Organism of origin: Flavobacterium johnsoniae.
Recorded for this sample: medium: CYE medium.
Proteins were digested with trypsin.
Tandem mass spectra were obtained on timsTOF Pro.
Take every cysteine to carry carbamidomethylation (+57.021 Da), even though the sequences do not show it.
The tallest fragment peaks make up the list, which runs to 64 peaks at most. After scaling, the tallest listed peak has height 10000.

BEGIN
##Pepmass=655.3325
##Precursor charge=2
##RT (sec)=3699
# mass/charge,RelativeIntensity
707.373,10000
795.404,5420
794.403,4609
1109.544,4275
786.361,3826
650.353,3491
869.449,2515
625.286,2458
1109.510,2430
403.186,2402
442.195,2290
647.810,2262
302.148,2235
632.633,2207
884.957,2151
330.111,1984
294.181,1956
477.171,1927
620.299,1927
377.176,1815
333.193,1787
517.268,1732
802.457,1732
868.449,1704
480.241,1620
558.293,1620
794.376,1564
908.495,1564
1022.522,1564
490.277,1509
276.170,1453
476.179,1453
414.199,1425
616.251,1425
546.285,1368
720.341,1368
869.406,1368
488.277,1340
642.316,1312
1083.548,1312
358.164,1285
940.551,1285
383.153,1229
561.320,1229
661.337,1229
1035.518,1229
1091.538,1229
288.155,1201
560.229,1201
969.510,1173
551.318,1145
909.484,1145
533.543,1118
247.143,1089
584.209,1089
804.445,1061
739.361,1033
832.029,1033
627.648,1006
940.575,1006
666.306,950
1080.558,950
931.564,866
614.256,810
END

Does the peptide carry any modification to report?
Modifications to report: none.

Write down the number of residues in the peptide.
12 residues.

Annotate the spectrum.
[(294.181, "y_2"), (650.353, "y_5"), (707.373, "y_6"), (794.403, "y_7"), (1022.522, "y_9"), (1109.544, "y_10"), (288.155, "b_3"), (403.186, "b_4"), (276.170, "y_2-H2O"), (1091.538, "y_10-H2O"), (642.316, "b_7-H2O"), (414.199, "internal-GIQD")]

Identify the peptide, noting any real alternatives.
  SISDLSGIQDFK | near certain

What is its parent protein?
Regulator of chromosome condensation, RCC1 (Fjoh_1189, A5FKP6), residues 1150 to 1161.

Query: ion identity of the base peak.
The peak at m/z 707.373 belongs to y_6, i.e. the last 6 residues (GIQDFK), charge 1+.

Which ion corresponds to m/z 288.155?
m/z 288.155 is b_3: the first 3 residues (SIS), charge 1+.